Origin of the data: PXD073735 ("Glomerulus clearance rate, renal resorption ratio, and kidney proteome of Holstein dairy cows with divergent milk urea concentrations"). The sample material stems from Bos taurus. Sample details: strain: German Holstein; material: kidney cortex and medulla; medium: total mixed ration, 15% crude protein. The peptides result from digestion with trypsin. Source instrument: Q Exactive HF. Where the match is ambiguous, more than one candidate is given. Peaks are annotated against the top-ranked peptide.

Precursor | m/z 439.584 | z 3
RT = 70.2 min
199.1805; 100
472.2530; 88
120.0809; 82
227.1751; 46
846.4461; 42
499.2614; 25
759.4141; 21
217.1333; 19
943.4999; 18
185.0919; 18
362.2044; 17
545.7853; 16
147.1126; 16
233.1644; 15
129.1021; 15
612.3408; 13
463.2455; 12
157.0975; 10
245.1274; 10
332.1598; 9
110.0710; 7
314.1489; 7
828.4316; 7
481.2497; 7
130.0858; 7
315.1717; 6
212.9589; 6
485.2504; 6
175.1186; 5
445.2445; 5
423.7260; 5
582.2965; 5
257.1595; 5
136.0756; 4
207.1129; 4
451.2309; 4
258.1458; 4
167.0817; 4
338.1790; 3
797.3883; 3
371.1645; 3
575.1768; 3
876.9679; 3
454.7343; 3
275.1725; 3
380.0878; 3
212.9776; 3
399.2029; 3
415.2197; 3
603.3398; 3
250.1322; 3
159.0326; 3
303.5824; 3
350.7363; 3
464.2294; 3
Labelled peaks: y1 +K (147.11), y2 +Q (275.17), y3 +S (362.20), y4 +H (499.26), y4++ (250.13), y5 +I (612.34), y6 +F (759.41), y7 +S (846.45), y7++ (423.73), y8 +P (943.50), y8++ (472.25), y8+++ (315.17), y9++ +F (545.79), b2 +LL (227.18), y1-H2O (129.10), y1-NH3 (130.09), y2-H2O (257.16), y2-NH3 (258.15), y4-H2O (481.25), y7-H2O (828.43), y8-H2O++ (463.25), a2 (199.18), internal PS-CO (157.10), internal PS-H2O (167.08), internal PS (185.09), internal FP-CO (217.13), internal FP (245.13), internal FPS-H2O (314.15), internal FPS (332.16), internal IHS (338.18), internal LFPS (445.24), internal SFIH (485.25), immonium H (110.07), immonium F (120.08)
Possible sequences:
1. LLFPSFIHSQK, 99%
Elemental formula: C64H97N15O15 | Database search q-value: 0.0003 | From protein: Catalase (CAT, P00432) | Neutral mass: 1315.730 Da | Termini: one end was not made by the enzyme | Stretches of unproven order: none